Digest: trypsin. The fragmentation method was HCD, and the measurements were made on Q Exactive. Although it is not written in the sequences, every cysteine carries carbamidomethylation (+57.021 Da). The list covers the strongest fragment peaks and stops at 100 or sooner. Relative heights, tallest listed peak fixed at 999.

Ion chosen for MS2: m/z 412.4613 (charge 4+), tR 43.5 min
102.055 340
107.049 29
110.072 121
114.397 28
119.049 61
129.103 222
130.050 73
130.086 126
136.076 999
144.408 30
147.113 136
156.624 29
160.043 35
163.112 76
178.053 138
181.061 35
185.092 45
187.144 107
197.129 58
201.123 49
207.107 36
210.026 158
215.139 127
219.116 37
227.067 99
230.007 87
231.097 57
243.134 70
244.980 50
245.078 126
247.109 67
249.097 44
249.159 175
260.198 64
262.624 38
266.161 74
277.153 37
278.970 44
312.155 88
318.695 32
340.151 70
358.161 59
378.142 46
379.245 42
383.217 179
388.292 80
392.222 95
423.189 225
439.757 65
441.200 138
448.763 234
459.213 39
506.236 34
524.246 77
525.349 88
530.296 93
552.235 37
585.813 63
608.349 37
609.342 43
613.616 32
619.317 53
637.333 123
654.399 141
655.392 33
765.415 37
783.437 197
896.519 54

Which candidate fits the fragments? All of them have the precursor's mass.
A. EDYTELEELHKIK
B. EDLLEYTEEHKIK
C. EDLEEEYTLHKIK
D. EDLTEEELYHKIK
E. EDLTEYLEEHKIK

Result: E, EDLTEYLEEHKIK. Matches (b and y ions) = 7 for A, 9 for B, 6 for C, 8 for D and 13 for E.

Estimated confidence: firm, 99%
Fragment ions: 147.113 [y1] | 260.198 [y2] | 388.292 [y3] | 525.349 [y4] | 654.399 [y5] | 783.437 [y6] | 392.222 [y6^2+] | 896.519 [y7] | 448.763 [y7^2+] | 530.296 [y8^2+] | 245.078 [b2] | 358.161 [b3] | 459.213 [b4] | 129.103 [y1-H2O] | 130.086 [y1-NH3] | 318.695 [y5-H2O^2+] | 765.415 [y6-H2O] | 383.217 [y6-H2O^2+] | 439.757 [y7-H2O^2+] | 585.813 [y9-H2O^2+] | 227.067 [b2-H2O] | 340.151 [b3-H2O] | 441.200 [b4-H2O] | 102.055 [a1] | 187.144 [LT-CO internal] | 197.129 [LT-H2O internal] | 215.139 [LT internal] | 231.097 [TE internal] | 243.134 [LE internal] | 249.159 [YL-CO internal] | 266.161 [HK internal] | 277.153 [YL internal] | 379.245 [HKI internal] | 524.246 [EEHK internal] | 110.072 [imm. H] | 136.076 [imm. Y]